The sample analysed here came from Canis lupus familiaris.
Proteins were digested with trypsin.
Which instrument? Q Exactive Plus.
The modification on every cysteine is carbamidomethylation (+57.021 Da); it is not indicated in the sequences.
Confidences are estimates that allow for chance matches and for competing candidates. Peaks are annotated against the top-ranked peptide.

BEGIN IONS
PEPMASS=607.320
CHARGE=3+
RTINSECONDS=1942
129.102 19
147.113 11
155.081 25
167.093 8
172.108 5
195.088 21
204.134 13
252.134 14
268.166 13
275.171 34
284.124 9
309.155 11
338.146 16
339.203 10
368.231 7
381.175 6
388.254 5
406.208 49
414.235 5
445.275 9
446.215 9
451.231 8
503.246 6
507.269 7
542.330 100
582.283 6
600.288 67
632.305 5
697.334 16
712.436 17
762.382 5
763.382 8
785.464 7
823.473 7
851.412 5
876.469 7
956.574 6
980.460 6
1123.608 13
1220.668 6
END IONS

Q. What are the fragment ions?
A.
- 147.113: y1+ +K
- 204.134: y2+ +G
- 275.171: y3+ +A
- 388.254: y4+ +L
- 445.275: y5+ +G
- 542.330: y6+ +P
- 712.436: y8+ +GL
- 1123.608: y12+
- 1220.668: y13+ +P
- 195.088: b2+ +GH
- 446.215: b5+ +PGP
- 600.288: b7+ +PG
- 697.334: b8+ +P
- 851.412: b10+ +PG
- 980.460: b11+ +E
- 129.102: y1-H2O+
- 823.473: y9-NH3+
- 582.283: b7-H2O+
- 167.093: a2+
- 155.081: int. PG
- 252.134: int. PGP
- 268.166: int. GLP
- 284.124: int. PGE
- 309.155: int. GPPG
- 339.203: int. PGLA
- 381.175: int. PPGE
- 406.208: int. PGPPG

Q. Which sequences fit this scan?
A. GHPGPPGPPGEQGLPGLAGK
Estimated confidence: very high

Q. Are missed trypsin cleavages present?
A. Missed sites: 0.